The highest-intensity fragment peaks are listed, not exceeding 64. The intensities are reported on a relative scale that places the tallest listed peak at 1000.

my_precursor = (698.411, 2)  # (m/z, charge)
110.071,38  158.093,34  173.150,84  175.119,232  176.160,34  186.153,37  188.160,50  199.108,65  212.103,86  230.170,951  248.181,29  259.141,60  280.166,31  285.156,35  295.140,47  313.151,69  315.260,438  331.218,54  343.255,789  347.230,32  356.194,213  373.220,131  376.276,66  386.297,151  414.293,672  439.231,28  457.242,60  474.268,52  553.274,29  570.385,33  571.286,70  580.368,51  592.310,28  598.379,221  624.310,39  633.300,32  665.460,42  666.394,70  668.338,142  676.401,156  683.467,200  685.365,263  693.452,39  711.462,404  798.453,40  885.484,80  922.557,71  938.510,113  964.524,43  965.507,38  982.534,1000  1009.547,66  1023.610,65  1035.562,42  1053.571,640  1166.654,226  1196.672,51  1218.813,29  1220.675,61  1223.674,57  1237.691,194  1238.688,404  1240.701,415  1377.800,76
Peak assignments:
175.119 y1 +R
373.220 y3 +PT
474.268 y4 +T
685.365 y6 +PN
798.453 y7 +L
885.484 y8 +S
982.534 y9 +P
1053.571 y10 +A
343.255 b1 +[+229.1629]-L
414.293 b2 +A
598.379 b4 +PS
711.462 b5 +L
922.557 b7 +PN
1023.610 b8 +T
158.093 y1-NH3
259.141 y2-NH3
356.194 y3-NH3
457.242 y4-NH3
571.286 y5-NH3
668.338 y6-NH3
964.524 y9-H2O
965.507 y9-NH3
1035.562 y10-H2O
580.368 b4-H2O
693.452 b5-H2O
315.260 a1
386.297 a2
570.385 a4
683.467 a5
199.108 internal-TP
212.103 internal-PN
295.140 internal-PNT-H2O
313.151 internal-PNT
230.170 tag ion
Candidate peptides:
1) [+229.1629]-LAPSLPNTPTR (99%)
Calculated monoisotopic mass: 1394.8085 Da
Protein match: Integrin beta (ITGB4, A0A8C0M6I2)
Residues: 1519-1529
Observed mass: 1394.807 Da
Residues whose order the peaks leave open: P6-N7, P9-T10

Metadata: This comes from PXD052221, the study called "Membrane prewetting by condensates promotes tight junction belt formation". Sample from Canis lupus familiaris. Experimental condition: strain: MDCK-II. The peptides come from proteins digested with trypsin. What were the spectra measured on? Orbitrap Fusion Lumos.